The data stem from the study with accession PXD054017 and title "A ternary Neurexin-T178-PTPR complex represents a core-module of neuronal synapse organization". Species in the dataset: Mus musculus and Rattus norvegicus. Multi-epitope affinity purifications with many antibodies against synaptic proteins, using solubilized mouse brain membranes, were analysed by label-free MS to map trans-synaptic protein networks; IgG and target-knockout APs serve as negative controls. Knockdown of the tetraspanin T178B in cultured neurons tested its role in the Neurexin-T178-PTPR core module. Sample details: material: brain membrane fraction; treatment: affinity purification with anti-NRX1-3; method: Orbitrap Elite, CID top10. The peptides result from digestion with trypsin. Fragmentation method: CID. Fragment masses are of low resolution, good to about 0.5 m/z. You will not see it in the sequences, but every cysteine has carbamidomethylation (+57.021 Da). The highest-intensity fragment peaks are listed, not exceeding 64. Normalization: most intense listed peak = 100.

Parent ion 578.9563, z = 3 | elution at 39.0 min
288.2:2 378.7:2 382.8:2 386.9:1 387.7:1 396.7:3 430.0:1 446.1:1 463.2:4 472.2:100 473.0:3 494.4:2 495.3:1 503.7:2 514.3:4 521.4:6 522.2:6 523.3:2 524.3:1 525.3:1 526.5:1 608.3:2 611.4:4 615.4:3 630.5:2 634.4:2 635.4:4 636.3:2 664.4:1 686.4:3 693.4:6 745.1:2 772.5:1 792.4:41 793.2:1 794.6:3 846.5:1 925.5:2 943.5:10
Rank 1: FRGSSSAVPCATPELR
Confidence: 0.99
Chemical formula: C73H119N23O24S | Calculated mass: 1733.8519 Da | Precursor mass error: -2.8 ppm | Share of listed intensity explained: 78% | Cleavages seen: 6 of 15 | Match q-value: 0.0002 | Source protein: Reticulon-4 receptor-like 1 (Rtn4rl1, Q8K0S5) | Residues: 273-288 | Order taken from the database: R2-A7, P9-C10, P13-R16
Explained peaks: {"472.2": "y8²⁺", "792.4": "b8", "943.5": "y8", "693.4": "b7", "463.2": "y8-H2O²⁺", "514.3": "y4", "611.4": "b12²⁺", "635.4": "y12-H2O²⁺", "396.7": "b8²⁺", "686.4": "y6", "615.4": "y5", "794.6": "y15²⁺", "793.2": "b8 isotope"}